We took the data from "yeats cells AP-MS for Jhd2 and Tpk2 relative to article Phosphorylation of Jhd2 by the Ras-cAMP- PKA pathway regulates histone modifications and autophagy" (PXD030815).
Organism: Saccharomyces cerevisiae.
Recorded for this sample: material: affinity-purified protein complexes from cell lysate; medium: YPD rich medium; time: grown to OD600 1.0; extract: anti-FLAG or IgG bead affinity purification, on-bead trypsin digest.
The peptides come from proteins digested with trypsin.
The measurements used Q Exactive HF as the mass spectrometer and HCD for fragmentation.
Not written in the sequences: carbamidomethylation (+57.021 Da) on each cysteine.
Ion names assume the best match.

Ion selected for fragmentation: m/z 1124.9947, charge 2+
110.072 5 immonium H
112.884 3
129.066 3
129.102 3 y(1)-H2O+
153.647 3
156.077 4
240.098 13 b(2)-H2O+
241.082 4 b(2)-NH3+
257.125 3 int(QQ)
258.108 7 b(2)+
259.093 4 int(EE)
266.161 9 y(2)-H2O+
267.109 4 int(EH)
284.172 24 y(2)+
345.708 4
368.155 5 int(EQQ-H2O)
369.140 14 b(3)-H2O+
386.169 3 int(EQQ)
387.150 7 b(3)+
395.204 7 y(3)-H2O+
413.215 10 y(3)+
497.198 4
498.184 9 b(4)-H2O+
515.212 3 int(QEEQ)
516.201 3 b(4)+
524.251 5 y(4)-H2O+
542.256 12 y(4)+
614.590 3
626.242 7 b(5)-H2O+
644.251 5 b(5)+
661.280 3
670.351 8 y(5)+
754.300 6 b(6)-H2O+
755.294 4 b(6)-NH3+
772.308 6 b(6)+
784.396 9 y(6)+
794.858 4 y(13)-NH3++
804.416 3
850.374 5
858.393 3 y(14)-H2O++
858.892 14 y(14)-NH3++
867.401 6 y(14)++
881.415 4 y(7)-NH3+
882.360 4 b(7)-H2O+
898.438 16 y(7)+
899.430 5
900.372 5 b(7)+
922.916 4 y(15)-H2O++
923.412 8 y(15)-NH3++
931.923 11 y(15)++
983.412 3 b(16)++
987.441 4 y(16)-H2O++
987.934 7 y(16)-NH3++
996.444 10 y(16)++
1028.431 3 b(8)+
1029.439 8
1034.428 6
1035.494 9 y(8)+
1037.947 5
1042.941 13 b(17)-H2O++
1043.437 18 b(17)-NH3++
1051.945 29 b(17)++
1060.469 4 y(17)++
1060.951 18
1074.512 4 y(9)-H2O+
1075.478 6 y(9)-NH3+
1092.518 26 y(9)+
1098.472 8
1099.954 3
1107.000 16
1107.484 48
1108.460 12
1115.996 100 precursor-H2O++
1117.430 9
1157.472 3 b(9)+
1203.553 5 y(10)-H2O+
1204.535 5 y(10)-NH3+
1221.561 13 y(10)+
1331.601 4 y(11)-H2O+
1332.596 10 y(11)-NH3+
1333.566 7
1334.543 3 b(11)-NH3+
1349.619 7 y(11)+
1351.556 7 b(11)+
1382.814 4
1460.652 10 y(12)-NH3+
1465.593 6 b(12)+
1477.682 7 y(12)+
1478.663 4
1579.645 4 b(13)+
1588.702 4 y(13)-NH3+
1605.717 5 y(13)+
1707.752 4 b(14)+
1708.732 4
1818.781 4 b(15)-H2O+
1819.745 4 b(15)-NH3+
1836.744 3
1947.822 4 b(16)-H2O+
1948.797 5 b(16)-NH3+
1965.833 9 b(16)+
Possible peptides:
  EQEEQQQQEGHNNKEEHK (confidence 99%)
Elemental formula: C89H137N31O38 | Monoisotopic mass: 2247.9741 Da | Precursor error: +0.3 ppm | Explained intensity: 76% | Bonds covered: 17 of 17 | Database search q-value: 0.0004 | Protein match: RNA polymerase II degradation factor 1 (DEF1, P35732) | Position in protein: 201-218 | Neutral mass: 2247.975 Da